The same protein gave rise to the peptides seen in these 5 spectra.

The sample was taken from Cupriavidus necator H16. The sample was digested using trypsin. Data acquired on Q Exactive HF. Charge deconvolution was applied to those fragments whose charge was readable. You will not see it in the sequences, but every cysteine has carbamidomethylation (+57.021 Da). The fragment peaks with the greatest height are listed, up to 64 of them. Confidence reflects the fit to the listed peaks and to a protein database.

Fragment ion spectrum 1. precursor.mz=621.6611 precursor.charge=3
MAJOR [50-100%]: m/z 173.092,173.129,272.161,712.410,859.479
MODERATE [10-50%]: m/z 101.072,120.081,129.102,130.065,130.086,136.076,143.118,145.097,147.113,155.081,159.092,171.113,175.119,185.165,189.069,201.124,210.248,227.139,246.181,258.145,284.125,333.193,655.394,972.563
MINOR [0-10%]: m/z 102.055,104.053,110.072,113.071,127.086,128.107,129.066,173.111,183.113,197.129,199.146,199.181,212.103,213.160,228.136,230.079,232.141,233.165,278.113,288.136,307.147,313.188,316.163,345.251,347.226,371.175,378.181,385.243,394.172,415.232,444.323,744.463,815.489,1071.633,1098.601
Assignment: TVGMVYNPGEANSVVVVK (0.99)
Annotated peaks: y_3++ (173.129), y_1 (147.113), y_1-H2O (129.102), immonium Y (136.076), b_2 (201.124), y_1-NH3 (130.086), b_3 (258.145), PGE internal (284.125), y_2 (246.181), VGM internal (288.136), SVVV internal (385.243), immonium E (102.055), y_3 (345.251), y_7 (744.463), y_4 (444.323), b_4-H2O (371.175), immonium M (104.053), b_2-H2O (183.113)

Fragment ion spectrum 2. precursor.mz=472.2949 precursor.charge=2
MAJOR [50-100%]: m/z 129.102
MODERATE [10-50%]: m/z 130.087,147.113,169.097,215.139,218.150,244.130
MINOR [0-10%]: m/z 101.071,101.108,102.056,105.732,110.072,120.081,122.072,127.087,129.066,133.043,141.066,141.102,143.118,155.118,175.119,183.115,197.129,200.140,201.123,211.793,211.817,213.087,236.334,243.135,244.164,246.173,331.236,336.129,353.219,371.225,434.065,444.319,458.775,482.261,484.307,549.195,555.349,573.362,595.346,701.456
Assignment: ELKELLAK (0.99)
Annotated peaks: y_1-H2O (129.102), y_1-NH3 (130.087), y_1 (147.113), y_2 (218.150), a_2 (215.139), y_6 (701.456), y_2-NH3 (201.123), a_1 (102.056), y_5 (573.362), b_4-H2O (482.261), y_3 (331.236), immonium K (101.108), b_3-H2O (353.219), y_2-H2O (200.140), b_5-H2O (595.346), y_4 (444.319), b_2 (243.135), y_5-H2O (555.349)

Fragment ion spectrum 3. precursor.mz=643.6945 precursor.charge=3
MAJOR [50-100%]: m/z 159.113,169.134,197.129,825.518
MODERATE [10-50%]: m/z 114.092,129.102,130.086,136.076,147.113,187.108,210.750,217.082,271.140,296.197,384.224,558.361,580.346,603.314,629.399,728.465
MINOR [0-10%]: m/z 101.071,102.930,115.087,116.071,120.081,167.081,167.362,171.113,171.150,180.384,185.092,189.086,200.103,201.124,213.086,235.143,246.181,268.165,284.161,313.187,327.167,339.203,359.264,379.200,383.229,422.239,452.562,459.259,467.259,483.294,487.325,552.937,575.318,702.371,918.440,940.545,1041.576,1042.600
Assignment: SVPVVYSGVTDPVAAQLVK (0.99)
Annotated peaks: a_2 (159.113), y_8 (825.518), VPV internal (296.197), y_6 (629.399), PVVYSG internal (603.314), y_1-H2O (129.102), y_1 (147.113), b_2 (187.108), immonium Y (136.076), y_5 (558.361), AAQ internal (271.140), y_1-NH3 (130.086), PVAAQL internal (580.346), AAQL internal (384.224), y_7 (728.465), PVAAQ internal (467.259), y_3 (359.264), immonium Q (101.071), y_2 (246.181), y_9 (940.545), PVAA internal (339.203), PVA internal (268.165), y_4 (487.325), AQL internal (313.187), b_4 (383.229), b_3 (284.161), PVVY internal (459.259)

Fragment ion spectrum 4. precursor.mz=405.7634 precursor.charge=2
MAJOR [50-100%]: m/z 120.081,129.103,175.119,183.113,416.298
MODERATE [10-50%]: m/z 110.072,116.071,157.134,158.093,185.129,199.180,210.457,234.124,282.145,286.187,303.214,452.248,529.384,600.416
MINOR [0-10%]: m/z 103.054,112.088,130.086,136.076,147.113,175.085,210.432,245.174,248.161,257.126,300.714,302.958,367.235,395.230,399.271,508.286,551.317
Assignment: [Gln->pyro-Glu]-QVALIKR (0.99)
Annotated peaks: y_1 (175.119), a_2 (183.113), y_3 (416.298), y_2 (303.214), y_5 (600.416), y_4 (529.384), AL-CO internal (157.134), y_2-NH3 (286.187), y_1-NH3 (158.093), b_3 (282.145), AL internal (185.129), y_5++ (300.714), b_4 (395.230), a_4 (367.235), y_3-NH3 (399.271), immonium R-NH3 (112.088)

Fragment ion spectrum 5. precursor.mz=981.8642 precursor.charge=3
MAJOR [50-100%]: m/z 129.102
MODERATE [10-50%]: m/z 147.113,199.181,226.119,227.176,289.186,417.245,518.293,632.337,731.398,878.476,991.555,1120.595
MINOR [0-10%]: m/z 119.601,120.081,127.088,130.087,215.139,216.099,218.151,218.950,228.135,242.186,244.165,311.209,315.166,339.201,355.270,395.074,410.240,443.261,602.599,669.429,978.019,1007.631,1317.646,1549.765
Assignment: ILKGEKPGAIASQTSDNLELFVNTGAAAK (0.99)
Annotated peaks: y_1-H2O (129.102), y_9 (878.476), y_10 (991.555), a_2 (199.181), y_7 (632.337), y_11 (1120.595), y_8 (731.398), y_5 (417.245), y_1 (147.113), b_2 (227.176), y_6 (518.293), y_3 (289.186), PGA internal (226.119), b_10 (1007.631), y_2 (218.151), SQ internal (216.099), immonium F (120.081), y_1-NH3 (130.087), KGE internal (315.166), LK internal (242.186), NL internal (228.135), PGAI internal (339.201), y_15 (1549.765), b_6 (669.429), PGAIA internal (410.240), KGEK internal (443.261), b_3 (355.270)

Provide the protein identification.
ABC transporter substrate-binding protein (H16_A1399, Q0KBT6).

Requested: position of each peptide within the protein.
SVPVVYSGVTDPVAAQLVK (112-130), QVALIKR (151-157), TVGMVYNPGEANSVVVVK (164-181), ELKELLAK (182-189), ILKGEKPGAIASQTSDNLELFVNTGAAAK (279-307).

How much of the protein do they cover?
Coverage by residue: 81 of 325 (25%).